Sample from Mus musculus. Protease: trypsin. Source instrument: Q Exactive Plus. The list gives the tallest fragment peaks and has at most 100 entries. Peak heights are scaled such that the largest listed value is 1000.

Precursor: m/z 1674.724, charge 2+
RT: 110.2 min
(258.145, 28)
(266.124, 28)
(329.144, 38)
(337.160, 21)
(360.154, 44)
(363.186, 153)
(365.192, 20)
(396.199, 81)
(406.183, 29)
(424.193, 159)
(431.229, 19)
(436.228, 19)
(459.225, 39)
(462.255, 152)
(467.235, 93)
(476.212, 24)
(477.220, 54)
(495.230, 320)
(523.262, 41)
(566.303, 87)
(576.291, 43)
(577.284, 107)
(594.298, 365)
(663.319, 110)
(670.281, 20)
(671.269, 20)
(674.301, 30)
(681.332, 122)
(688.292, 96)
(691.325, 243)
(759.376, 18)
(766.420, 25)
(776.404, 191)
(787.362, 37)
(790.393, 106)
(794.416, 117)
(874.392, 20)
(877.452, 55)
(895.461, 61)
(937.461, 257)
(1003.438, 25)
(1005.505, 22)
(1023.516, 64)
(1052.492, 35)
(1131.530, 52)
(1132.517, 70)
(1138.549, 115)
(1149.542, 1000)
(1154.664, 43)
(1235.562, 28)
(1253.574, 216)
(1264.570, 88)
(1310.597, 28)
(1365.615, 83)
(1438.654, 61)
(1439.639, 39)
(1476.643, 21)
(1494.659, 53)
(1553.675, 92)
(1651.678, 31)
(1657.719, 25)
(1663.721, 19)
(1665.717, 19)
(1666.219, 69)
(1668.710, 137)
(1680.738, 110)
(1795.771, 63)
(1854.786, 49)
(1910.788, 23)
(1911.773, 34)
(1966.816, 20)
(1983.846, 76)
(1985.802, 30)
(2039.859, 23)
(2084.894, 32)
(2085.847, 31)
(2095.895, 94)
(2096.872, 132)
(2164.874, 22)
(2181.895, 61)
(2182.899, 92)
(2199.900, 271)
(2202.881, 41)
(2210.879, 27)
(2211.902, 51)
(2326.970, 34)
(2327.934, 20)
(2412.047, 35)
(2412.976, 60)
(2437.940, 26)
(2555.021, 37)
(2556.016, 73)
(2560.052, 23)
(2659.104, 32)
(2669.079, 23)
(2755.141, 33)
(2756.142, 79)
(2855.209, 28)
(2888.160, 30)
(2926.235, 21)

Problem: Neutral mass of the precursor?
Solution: 3347.433 Da; that is (m/z − 1.00728) times 2.

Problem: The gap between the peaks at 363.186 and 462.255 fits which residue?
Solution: Delta = 99.069; match: valine (V) (residue mass 99.068).

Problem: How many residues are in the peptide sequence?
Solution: Length: 32 residues.

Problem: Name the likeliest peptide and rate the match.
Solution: ASAGHAVSITQDDGGADDWETDPDFVNDVSEK
Confidence: 99%

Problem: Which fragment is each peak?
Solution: y2-H2O = 258.145; AGH internal = 266.124; VND internal = 329.144; AGHA internal = 337.160; PDF internal = 360.154; y3 = 363.186; GHAV internal = 365.192; a5 = 396.199; b5-H2O = 406.183; b5 = 424.193; PDFV internal = 459.225; y4 = 462.255; a6 = 467.235; DFVN internal = 476.212; b6-H2O = 477.220; b6 = 495.230; a7 = 566.303; b7-H2O = 576.291; y5 = 577.284; b7 = 594.298; b8-H2O = 663.319; y6-NH3 = 674.301; b8 = 681.332; PDFVND internal = 688.292; y6 = 691.325; a9 = 766.420; b9-H2O = 776.404; y7 = 790.393; b9 = 794.416; b10-H2O = 877.452; b10 = 895.461; y8 = 937.461; b11-H2O = 1005.505; b11 = 1023.516; y9 = 1052.492; y10-H2O = 1131.530; y10-NH3 = 1132.517; b12 = 1138.549; y10 = 1149.542; b13-H2O = 1235.562; b13 = 1253.574; y11 = 1264.570; b14 = 1310.597; y12 = 1365.615; b16 = 1438.654; y13-H2O = 1476.643; y13 = 1494.659; b17 = 1553.675; b18-NH3 = 1651.678; y14-NH3 = 1663.721; parent-H2O++ = 1665.717; parent-NH3++ = 1666.219; b18 = 1668.710; y14 = 1680.738; y15 = 1795.771; b19 = 1854.786; y16 = 1910.788; b20-NH3 = 1966.816; b20 = 1983.846; b21 = 2084.894; b22-H2O = 2181.895; b22-H2O 13C = 2182.899; b22 = 2199.900; y20 = 2210.879; y23 = 2555.021; y23 13C = 2556.016; y25 = 2755.141; y25 13C = 2756.142